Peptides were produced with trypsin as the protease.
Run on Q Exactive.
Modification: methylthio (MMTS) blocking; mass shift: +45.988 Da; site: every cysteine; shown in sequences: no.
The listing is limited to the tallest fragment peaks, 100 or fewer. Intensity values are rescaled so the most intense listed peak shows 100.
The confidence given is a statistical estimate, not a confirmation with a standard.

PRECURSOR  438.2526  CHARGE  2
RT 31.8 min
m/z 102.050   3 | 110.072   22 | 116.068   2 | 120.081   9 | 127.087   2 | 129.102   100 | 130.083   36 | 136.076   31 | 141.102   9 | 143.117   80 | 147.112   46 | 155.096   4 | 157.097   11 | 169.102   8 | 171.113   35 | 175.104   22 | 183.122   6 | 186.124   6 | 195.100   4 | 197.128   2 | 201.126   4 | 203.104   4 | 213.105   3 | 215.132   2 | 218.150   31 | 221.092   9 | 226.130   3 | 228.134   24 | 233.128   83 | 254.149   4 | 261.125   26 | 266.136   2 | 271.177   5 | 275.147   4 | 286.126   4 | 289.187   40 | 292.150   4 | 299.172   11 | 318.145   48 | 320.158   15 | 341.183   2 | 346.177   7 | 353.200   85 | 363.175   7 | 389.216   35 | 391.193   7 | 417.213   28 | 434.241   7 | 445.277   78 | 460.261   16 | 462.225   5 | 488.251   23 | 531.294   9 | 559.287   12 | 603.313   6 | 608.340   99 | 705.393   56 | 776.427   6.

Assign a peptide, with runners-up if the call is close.
VAPYGVAAK, 99%

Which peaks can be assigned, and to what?
147.112: y1 | 218.150: y2 | 289.187: y3 | 445.277: y5 | 608.340: y6 | 705.393: y7 | 353.200: y7^2+ | 776.427: y8 | 171.113: b2 | 488.251: b5 | 129.102: y1-18 | 201.126: y2-17 | 271.177: y3-18 | 143.117: a2 | 157.097: GV internal | 221.092: YG internal | 228.134: GVA internal | 233.128: PY-28 internal | 261.125: PY internal | 299.172: GVAA internal | 318.145: PYG internal | 320.158: YGV internal | 417.213: PYGV internal | 559.287: PYGVAA internal | 136.076: imm. Y

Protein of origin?
Molybdate ABC transporter substrate-binding protein (modA, A0A698FBT3), residues 136 to 144.